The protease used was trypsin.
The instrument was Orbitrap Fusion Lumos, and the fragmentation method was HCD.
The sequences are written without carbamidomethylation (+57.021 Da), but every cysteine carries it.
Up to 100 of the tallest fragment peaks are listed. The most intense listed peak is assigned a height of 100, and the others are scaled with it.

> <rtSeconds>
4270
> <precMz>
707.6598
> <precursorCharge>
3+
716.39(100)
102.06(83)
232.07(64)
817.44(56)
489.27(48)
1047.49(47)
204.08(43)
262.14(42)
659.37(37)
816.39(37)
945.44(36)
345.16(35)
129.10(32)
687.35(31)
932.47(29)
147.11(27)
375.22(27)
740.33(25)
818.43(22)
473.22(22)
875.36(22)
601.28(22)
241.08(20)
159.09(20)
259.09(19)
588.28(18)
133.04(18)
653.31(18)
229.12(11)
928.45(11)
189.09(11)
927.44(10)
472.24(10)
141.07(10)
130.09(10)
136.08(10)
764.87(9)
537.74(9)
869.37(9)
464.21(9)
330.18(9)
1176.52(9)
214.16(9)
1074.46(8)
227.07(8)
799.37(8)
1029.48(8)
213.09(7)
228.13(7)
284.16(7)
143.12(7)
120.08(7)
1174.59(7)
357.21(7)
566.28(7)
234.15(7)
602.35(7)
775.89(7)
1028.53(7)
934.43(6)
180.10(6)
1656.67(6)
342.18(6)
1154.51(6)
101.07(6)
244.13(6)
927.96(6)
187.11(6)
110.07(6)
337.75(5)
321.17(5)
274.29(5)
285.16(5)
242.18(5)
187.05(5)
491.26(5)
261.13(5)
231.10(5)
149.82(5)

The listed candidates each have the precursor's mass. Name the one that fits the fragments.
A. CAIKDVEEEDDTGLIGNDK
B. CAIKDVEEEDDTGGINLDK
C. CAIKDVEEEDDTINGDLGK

B, CAIKDVEEEDDTGGINLDK. Tally of matched b and y ions: 17 for A, 20 for B and 16 for C.

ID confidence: 0.99
Annotated peaks:
y7 716.39
imm(E) 102.06
b2 232.07
y8 817.44
y4 489.27
y10 1047.49
a2 204.08
y2 262.14
y6 659.37
b7 816.39
b8 945.44
b3 345.16
y1-18 129.10
b6 687.35
y9 932.47
y1 147.11
y3 375.22
b8^2+ 473.22
int(EE-18) 241.08
int(EE) 259.09
b5 588.28
a1 133.04
int(VE) 229.12
b8-18 927.44
y4-17 472.24
y1-17 130.09
b9^2+ 537.74
b8-18^2+ 464.21
y11 1176.52
b9 1074.46
b7-17 799.37
y10-18 1029.48
int(IN) 228.13
y3-18 357.21
y5 602.35
int(GGIN) 342.18
y2-18 244.13
int(GIN) 285.16
int(IK) 242.18
int(EE-28) 231.10